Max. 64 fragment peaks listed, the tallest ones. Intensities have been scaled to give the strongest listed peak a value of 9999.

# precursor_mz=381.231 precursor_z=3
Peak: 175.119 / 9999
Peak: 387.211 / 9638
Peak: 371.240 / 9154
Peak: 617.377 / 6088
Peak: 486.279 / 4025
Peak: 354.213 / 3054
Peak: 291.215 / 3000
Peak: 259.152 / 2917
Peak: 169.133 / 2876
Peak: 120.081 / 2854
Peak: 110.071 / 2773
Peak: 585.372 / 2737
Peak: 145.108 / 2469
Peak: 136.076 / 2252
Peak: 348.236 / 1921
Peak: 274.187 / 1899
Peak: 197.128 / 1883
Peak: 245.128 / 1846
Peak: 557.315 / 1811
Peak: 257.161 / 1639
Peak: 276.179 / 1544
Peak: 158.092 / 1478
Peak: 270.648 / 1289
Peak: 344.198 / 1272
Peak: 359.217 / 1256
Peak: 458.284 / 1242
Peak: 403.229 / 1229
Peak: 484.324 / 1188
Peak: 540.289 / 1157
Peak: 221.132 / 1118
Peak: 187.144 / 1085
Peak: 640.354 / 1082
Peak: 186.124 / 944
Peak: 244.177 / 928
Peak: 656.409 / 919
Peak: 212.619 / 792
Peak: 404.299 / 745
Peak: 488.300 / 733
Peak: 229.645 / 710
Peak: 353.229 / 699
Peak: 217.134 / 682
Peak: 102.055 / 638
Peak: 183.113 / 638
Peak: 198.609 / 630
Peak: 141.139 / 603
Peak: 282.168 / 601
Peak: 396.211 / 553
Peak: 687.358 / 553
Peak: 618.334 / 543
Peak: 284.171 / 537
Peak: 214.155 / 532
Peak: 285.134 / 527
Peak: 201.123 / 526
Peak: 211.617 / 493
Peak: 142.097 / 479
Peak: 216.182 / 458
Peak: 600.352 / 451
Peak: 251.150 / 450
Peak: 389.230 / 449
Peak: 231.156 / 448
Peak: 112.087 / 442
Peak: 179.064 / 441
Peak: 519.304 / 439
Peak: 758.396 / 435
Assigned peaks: [(112.087, "imm. R-NH3"), (145.108, "intact tag"), (158.092, "y1-NH3"), (169.133, "internal-PV-CO"), (175.119, "y1"), (186.124, "y3 2+"), (197.128, "internal-PV"), (231.156, "a1"), (257.161, "y2-NH3"), (259.152, "b1"), (274.187, "y2"), (353.229, "y3-H2O"), (354.213, "y3-NH3"), (359.217, "a2"), (371.240, "y3"), (387.211, "b2"), (458.284, "a3"), (484.324, "y4"), (486.279, "b3"), (540.289, "b4-NH3"), (557.315, "b4"), (585.372, "y5"), (640.354, "b5-H2O"), (656.409, "y6")]
Assignment: (itraq4)-NQVATLPVR
Est. probability: 99%
Elemental formula: C47[13C]3H88N15[15N]O14
Bond coverage: 8 of 8
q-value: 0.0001
Observed mass: 1140.671 Da
Residues the ladder does not order: none

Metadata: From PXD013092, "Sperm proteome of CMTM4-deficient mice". In terms of species, the sample is from Mus musculus. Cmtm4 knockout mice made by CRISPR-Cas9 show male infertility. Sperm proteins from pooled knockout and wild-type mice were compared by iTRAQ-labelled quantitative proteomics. Conditions of this sample: material: sperm; itraq mix: Cmtm4 knockout and wild type. Peptides were generated by digestion with trypsin. The data come from Q Exactive.